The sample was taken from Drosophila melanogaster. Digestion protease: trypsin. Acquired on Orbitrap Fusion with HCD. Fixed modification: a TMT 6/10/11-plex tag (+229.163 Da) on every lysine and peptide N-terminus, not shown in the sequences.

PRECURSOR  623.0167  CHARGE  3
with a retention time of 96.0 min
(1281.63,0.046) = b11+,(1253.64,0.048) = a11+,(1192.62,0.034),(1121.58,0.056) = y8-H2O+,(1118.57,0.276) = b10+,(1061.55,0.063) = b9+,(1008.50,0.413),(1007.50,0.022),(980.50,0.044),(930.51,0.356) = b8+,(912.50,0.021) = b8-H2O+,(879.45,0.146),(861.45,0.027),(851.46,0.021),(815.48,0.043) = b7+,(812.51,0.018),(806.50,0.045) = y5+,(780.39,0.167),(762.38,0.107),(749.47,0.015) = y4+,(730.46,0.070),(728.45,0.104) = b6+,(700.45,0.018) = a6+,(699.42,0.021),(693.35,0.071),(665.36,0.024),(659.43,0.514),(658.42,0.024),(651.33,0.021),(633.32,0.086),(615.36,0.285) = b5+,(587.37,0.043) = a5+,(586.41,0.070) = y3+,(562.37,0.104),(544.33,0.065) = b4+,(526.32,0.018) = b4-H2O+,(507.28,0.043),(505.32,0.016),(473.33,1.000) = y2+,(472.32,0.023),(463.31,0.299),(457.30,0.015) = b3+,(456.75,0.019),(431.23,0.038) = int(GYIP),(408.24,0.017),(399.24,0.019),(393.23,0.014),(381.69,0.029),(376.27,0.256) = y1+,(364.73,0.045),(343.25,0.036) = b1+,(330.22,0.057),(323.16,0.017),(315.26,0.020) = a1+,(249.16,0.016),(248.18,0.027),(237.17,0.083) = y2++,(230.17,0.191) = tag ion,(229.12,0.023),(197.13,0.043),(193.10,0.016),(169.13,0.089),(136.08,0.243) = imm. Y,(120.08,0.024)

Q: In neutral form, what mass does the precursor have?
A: Subtract 1.00728 from the m/z and multiply the result by 3: 1866.028 Da.

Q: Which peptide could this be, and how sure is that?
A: IGGSALSDMGYIPK 0.99

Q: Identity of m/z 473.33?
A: m/z 473.33 is due to y2+, that is, the last 2 residues (PK), charge 1+.

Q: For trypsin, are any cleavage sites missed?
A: No, none.